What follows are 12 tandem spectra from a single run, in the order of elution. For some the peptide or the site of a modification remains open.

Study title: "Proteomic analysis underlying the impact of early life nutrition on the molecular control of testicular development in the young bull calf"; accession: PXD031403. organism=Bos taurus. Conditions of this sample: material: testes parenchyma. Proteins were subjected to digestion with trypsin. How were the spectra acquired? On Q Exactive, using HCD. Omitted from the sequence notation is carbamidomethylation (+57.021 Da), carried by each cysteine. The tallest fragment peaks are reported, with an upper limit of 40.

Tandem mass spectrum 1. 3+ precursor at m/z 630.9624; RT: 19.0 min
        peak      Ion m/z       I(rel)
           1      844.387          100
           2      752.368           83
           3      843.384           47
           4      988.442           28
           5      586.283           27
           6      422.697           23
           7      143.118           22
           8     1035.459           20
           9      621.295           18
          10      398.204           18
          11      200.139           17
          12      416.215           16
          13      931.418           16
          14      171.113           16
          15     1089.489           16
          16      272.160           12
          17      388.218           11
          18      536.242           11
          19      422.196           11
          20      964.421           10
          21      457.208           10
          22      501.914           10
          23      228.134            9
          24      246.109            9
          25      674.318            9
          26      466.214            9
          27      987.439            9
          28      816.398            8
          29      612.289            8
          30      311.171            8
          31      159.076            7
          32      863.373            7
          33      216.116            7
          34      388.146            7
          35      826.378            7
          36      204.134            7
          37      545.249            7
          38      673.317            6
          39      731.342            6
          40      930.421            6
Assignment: unknown
Neutral mass: 1889.865 Da

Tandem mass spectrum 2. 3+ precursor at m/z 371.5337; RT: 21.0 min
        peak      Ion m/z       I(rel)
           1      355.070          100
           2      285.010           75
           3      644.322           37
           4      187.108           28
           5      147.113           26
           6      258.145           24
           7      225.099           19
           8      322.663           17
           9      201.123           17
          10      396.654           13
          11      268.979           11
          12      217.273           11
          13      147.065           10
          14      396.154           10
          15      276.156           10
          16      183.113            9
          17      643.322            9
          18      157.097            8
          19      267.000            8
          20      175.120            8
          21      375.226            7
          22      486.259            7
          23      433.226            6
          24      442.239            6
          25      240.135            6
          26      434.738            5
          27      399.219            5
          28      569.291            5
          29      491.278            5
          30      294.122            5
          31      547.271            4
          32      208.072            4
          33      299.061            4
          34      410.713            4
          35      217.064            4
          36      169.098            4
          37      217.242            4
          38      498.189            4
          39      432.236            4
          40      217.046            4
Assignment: MLAHEDLRK
How sure: toss-up
Neutral mass: 1111.579 Da
Ions assigned: y_1 147.113 | y_6(2+) 399.219 | y_7(2+) 434.738 | y_8(2+) 491.278

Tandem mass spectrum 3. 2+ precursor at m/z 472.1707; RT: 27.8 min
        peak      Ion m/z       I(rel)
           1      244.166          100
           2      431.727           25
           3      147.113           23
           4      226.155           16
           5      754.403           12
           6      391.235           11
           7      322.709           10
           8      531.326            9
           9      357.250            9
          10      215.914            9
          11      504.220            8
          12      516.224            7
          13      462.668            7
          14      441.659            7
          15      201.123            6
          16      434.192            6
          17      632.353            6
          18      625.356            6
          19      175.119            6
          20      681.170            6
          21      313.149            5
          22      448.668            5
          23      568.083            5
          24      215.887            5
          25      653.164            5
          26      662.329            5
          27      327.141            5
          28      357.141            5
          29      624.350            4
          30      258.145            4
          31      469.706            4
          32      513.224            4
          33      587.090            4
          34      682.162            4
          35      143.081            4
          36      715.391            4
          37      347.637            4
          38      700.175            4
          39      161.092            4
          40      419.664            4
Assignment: no confident match
Neutral mass: 942.327 Da

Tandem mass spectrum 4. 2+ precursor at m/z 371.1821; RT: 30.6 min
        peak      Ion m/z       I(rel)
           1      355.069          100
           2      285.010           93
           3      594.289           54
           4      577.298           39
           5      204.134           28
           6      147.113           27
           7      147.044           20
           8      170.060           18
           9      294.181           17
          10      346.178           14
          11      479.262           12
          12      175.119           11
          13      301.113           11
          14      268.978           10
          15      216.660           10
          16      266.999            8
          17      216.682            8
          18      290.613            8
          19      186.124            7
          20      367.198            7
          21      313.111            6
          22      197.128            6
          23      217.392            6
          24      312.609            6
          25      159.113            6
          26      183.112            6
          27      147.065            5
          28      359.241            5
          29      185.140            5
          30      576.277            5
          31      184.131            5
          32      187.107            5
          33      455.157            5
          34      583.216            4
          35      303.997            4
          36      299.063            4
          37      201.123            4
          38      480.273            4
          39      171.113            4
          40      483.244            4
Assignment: unassigned
Neutral mass: 740.350 Da

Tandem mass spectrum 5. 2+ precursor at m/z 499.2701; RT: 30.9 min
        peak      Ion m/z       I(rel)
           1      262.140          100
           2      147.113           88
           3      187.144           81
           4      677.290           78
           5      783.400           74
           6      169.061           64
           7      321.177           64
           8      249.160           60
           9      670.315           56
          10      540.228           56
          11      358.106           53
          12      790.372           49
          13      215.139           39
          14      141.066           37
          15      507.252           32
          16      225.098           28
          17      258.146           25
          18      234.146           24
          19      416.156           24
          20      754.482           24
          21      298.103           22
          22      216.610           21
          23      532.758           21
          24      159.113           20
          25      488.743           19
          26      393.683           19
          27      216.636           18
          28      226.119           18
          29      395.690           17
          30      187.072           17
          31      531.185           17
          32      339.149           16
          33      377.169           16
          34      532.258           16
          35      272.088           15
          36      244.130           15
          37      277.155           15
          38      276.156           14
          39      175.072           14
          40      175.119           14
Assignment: TIIYGSTSR
How sure: toss-up
Runners-up: TLIYGSTSR - long shot
Neutral mass: 996.526 Da
Ions assigned for the first candidate: y_1 175.119 | y_5 507.252 | y_6 670.315 | y_7 783.400 | b_2 215.139 | a_2 187.144
Apparently also in the isolation window: EGEDSSVIHYDDK/3 at m/z 498.55, with y_1 147.113 | b_2 187.072 | y_2 262.140 | y_3 377.169 | y_4 540.228 | y_5 677.290 | y_6 790.372

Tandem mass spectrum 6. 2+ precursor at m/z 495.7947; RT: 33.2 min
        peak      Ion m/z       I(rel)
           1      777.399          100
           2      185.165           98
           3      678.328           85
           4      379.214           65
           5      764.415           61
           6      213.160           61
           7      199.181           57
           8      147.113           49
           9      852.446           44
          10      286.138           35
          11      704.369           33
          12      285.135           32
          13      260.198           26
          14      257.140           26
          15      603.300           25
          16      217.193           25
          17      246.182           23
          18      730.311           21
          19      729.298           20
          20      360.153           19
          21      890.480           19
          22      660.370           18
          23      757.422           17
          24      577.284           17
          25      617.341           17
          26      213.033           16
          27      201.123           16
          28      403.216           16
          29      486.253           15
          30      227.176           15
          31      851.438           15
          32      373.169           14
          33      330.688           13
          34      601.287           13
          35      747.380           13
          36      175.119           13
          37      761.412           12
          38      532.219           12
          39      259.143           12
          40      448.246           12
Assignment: none found
Neutral mass: 989.575 Da

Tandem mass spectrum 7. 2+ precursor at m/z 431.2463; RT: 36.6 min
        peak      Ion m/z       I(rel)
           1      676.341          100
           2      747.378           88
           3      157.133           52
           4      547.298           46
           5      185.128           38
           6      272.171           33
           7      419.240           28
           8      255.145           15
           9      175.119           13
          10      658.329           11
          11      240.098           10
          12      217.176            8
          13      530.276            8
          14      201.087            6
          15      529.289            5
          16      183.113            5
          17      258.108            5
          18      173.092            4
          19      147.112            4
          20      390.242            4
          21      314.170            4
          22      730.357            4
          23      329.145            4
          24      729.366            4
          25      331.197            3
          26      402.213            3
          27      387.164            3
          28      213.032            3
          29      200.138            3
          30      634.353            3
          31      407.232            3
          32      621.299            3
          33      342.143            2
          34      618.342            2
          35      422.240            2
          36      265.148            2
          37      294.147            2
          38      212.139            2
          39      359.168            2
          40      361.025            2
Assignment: QVNILM(ox)K
How sure: toss-up
Neutral mass: 860.478 Da
Ions assigned: y_1 147.112 | y_2 294.147 | y_3 407.232 | y_5 634.353 | a_2 200.138 | precursor-H2O(2+) 422.240
Apparently also in the isolation window: LAEQFPR/2 at m/z 430.74, with y_1 175.119 | b_2 185.128 | y_2 272.171 | b_3 314.170 | y_3 419.240 | y_4 547.298 | y_5 676.341 | y_6 747.378

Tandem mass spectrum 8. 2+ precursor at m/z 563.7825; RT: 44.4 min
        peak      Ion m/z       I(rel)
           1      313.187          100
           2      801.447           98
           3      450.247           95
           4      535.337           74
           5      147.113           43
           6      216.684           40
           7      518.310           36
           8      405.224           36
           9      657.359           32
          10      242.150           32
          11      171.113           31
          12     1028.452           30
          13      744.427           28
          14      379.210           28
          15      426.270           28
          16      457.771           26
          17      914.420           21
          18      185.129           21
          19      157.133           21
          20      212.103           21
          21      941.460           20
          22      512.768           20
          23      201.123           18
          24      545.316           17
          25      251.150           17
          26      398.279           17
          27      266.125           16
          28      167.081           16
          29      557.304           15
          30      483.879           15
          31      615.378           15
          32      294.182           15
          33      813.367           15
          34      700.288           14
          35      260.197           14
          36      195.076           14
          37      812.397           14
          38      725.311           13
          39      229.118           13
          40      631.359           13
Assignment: not identified
Neutral mass: 1125.550 Da

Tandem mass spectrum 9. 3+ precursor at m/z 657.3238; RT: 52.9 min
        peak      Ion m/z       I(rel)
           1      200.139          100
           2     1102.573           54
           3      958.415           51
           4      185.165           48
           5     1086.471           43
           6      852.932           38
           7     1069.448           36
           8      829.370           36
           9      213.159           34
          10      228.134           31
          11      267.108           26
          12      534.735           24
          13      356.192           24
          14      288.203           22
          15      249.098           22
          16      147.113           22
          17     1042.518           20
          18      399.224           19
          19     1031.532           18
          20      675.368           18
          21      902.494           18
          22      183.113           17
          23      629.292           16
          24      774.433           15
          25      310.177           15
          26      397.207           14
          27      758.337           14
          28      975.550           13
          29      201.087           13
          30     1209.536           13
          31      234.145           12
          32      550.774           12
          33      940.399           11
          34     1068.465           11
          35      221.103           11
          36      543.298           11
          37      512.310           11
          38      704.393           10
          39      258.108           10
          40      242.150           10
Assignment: EAQSHQQELASRELESK
How sure: toss-up
Neutral mass: 1968.950 Da
Ions assigned: y_1 147.113 | y_2 234.145 | b_2 201.087 | b_11 1209.536
Apparently also in the isolation window: VLAEQVQESLAK/2 at m/z 657.87, with b_2 213.159 | y_6 675.368 | y_7 774.433 | y_8 902.494 | y_9 1031.532 | y_10 1102.573

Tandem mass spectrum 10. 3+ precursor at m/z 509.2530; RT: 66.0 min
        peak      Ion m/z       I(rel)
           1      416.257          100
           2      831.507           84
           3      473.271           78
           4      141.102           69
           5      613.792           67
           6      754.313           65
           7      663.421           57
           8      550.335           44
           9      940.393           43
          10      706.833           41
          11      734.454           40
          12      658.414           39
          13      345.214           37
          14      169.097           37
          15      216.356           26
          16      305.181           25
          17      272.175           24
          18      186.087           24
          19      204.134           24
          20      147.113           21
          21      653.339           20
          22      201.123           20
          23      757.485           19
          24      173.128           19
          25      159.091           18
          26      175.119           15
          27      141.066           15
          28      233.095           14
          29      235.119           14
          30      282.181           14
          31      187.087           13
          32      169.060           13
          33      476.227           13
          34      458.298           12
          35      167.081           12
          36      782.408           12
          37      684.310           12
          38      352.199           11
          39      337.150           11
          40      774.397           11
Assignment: LWGDRYFDPATGK
How sure: very likely
Bond coverage: 6 of 12
Neutral mass: 1524.737 Da
Ions assigned: y_1 147.113 | y_2 204.134 | y_3 305.181 | y_5 473.271 | y_11(2+) 613.792 | y_12(2+) 706.833 | a_2 272.175 | immonium W 159.091
Apparently also in the isolation window: ANPALYVLR/2 at m/z 508.80, with y_1 175.119 | b_2 186.087 | y_4 550.335 | y_5 663.421 | y_6 734.454 | y_7 831.507

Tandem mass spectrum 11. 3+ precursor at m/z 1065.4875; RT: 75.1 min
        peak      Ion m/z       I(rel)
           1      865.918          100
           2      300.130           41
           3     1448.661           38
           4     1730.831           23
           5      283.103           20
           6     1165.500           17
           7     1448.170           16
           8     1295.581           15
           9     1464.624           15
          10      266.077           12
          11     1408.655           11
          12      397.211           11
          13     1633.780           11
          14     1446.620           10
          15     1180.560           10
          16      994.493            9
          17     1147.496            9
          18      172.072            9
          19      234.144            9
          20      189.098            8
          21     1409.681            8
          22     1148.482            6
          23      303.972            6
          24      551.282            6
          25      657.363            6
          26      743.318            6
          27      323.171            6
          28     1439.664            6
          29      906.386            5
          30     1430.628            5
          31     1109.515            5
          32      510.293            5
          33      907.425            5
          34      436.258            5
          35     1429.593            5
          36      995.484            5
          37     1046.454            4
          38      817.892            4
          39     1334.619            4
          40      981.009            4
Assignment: no reliable match
Neutral mass: 3193.441 Da

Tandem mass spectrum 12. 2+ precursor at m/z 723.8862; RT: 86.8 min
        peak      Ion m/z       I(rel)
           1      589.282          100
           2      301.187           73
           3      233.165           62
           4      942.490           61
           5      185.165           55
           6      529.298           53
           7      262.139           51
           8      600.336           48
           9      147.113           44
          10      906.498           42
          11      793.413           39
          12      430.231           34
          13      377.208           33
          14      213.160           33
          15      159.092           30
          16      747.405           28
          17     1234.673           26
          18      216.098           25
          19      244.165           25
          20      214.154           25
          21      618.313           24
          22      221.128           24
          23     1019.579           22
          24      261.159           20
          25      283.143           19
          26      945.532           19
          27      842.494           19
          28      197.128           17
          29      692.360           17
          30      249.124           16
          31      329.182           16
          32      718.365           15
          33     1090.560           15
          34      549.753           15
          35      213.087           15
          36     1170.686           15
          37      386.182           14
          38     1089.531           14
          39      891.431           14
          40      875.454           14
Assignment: EKCVVLVNDKDK
How sure: long shot
Runners-up: M(ox)PTSRSRWRPR via the M+1 peak - long shot
Neutral mass: 1445.758 Da
Ions assigned for the first candidate: y_1 147.113 | y_2 262.139 | y_6 718.365 | b_8 942.490